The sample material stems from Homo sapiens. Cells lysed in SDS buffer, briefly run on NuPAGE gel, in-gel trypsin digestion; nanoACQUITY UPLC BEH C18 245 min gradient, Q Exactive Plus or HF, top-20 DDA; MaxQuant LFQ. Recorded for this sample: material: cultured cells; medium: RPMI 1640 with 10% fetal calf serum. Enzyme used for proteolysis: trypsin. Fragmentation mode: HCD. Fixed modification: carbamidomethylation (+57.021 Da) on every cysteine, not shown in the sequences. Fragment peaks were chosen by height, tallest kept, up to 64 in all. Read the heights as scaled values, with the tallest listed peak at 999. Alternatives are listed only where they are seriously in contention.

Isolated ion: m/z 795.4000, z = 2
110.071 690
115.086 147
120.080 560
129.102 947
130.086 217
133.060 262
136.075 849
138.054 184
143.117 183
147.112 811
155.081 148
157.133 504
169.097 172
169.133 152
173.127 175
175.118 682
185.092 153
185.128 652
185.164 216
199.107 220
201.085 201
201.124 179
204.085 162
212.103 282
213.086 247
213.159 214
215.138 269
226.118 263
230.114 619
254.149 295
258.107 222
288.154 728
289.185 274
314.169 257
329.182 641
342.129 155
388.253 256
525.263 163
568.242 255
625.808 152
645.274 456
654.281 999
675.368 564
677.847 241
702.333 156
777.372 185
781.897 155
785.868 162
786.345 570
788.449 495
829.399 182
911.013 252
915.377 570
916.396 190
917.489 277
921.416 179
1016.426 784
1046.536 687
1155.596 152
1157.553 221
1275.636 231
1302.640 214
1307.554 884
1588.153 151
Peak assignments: {"147.112": "y1", "289.185": "y3", "388.253": "y4", "675.368": "y7", "788.449": "y8", "917.489": "y9", "1046.536": "y10", "1275.636": "y12", "185.128": "b2", "314.169": "b3", "129.102": "y1-18", "130.086": "y1-17", "201.124": "y2-17", "329.182": "y7-18^2", "1157.553": "y11-17", "525.263": "b5-18", "157.133": "a2"}
Interpretation: LAETQEEISAEVAAK with an M+1 precursor (very likely)
Monoisotopic mass: 1587.7992 Da
Bonds covered: 9 of 14
Protein: Putative RNA-binding protein Luc7-like 2 (LUC7L2, Q9Y383)
Measured neutral mass: 1588.785 Da (M+1 peak)